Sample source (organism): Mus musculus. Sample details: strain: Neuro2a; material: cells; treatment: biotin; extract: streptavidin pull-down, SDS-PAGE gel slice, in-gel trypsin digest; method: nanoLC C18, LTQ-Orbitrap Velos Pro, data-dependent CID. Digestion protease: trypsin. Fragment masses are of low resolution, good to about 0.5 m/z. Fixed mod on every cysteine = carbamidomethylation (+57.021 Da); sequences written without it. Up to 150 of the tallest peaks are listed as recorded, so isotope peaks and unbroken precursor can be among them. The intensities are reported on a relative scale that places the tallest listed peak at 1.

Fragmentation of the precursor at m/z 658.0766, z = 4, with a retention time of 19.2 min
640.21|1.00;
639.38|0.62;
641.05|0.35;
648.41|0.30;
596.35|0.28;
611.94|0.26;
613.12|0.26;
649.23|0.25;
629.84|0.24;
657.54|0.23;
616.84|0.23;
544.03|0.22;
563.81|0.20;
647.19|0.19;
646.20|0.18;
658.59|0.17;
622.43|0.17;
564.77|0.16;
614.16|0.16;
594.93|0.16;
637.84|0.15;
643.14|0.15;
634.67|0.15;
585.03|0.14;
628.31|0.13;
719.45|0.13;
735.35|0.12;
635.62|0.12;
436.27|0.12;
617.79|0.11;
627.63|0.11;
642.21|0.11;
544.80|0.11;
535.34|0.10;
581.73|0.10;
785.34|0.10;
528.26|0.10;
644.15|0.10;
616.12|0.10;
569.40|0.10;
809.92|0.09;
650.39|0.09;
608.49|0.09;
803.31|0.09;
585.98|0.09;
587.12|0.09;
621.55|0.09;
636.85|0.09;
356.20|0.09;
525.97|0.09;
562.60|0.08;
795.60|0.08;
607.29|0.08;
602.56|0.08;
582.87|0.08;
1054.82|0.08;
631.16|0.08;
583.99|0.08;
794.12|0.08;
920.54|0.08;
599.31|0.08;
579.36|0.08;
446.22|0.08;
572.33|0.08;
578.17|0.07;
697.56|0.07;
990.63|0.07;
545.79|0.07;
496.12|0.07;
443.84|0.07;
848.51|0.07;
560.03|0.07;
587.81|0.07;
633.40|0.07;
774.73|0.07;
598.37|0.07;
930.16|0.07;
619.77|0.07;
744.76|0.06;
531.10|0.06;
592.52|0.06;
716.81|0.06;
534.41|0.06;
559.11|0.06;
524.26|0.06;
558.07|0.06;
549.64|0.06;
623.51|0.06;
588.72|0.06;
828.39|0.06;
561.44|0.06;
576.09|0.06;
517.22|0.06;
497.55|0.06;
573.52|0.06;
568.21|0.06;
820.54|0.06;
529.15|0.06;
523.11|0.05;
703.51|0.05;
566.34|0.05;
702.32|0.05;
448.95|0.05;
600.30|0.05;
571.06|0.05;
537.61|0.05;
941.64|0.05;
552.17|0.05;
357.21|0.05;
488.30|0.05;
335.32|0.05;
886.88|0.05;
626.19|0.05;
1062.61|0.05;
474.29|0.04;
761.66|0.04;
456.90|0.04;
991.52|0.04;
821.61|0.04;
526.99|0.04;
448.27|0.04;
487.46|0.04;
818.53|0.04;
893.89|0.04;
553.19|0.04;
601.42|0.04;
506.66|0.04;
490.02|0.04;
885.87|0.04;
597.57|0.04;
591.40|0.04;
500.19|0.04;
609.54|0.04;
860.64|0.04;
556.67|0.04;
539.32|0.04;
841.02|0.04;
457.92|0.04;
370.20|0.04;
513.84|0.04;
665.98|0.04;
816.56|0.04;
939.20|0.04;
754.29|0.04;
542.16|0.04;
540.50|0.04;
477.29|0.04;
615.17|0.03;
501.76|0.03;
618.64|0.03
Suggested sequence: GSGMIAGESSLAYDEVITISLVTCR
Confidence in the match: 0.90
Alternatives: none in contention
Molecular formula: C111H185N29O40S2
Monoisotopic mass: 2628.2775 Da
Intensity explained: 6%
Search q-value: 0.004
Protein: Acetyl-CoA carboxylase 1 (Acaca, Q5SWU9)
Protein positions: 1798-1822
Measured neutral mass: 2628.277 Da
What each peak is: 436.27: y3, 446.22: b5, 535.34: y4, 648.41: y5, 735.35: y6, 848.51: y7, 1062.61: y9